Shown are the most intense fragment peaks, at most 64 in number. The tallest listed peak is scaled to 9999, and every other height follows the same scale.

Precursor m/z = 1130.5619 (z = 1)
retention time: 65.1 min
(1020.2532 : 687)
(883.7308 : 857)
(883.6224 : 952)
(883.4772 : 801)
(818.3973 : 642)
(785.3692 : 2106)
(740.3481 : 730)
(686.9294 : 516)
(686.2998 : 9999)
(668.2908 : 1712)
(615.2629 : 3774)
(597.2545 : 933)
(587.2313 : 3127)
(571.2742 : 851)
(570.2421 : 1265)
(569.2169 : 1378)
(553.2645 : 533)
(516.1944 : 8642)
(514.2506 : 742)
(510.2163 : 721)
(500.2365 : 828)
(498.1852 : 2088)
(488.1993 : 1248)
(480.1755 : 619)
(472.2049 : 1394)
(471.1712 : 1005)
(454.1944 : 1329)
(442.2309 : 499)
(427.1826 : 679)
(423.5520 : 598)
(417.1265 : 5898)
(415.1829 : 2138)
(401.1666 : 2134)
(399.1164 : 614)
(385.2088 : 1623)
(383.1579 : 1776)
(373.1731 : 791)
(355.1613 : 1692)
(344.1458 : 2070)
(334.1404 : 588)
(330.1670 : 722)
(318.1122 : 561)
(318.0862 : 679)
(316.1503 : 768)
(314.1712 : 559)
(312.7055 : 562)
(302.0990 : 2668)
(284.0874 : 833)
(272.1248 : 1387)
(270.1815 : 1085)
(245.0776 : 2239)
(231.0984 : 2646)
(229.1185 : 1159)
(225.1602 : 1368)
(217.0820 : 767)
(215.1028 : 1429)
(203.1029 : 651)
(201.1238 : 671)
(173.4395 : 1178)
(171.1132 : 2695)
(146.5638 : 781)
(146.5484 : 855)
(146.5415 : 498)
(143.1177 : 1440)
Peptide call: AVVDEGDVVEV
P(correct): 0.99
Not ruled out: n/a
Modifications: none
Molecular formula: C48H79N11O20
Error: +3.8 ppm
Intensity explained: 40%
Bond coverage: 7 of 10
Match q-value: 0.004
Protein's organism: Homo sapiens
Precursor neutral mass: 1129.555 Da
Order taken from the database: A1-V2, V9-V11
Explained peaks: 686.2998: b7 | 417.1265: internal-DEGD | 171.1132: b2 | 302.0990: internal-DEG | 401.1666: internal-VDEG | 785.3692: b8 | 344.1458: internal-VDE | 668.2908: b7-H2O | 385.2088: b4 | 143.1177: a2 | 272.1248: internal-GDV | 229.1185: y2-H2O | 270.1815: b3 | 571.2742: b6 | 284.0874: internal-DEG-H2O | 514.2506: b5 | 314.1712: internal-VVD | 553.2645: b6-H2O

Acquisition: Species: Homo sapiens. The experiment did not involve protease digestion of the sample. Acquired on Orbitrap Fusion.